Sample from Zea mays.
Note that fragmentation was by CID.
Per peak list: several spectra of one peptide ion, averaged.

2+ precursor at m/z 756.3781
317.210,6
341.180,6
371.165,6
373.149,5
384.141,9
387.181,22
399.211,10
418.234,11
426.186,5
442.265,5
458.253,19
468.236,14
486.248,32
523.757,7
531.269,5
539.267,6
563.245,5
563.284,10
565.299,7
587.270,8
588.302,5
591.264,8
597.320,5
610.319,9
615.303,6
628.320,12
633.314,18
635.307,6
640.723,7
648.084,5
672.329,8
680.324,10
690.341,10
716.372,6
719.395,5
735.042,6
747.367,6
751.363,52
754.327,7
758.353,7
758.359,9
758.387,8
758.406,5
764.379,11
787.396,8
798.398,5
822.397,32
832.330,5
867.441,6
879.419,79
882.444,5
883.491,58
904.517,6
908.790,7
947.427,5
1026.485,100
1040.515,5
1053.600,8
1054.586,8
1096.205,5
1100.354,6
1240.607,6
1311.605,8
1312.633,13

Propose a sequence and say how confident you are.
- SLADVFGAADFSGVR - very strong

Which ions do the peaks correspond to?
[(387.181, "b4"), (399.211, "int. LADV"), (418.234, "y4"), (458.253, "a5"), (468.236, "b5-H2O"), (486.248, "b5"), (563.284, "y11 2+"), (565.299, "y5"), (615.303, "b6-H2O"), (633.314, "b6"), (672.329, "b7-H2O"), (680.324, "y6"), (690.341, "b7"), (747.367, "precursor-H2O 2+"), (751.363, "y7"), (822.397, "y8"), (879.419, "y9"), (947.427, "b10"), (1026.485, "y10"), (1311.605, "y13")]

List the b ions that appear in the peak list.
b4, b5, b6, b7 and b10.

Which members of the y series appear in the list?
y4, y5, y6, y7, y8, y9, y10, y11 and y13.

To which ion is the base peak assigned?
The identity of the m/z 1026.485 peak is y10: the last 10 residues (FGAADFSGVR), charge 1+.

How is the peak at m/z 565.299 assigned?
Peak at m/z 565.299, assigned y5: the last 5 residues (FSGVR), charge 1+.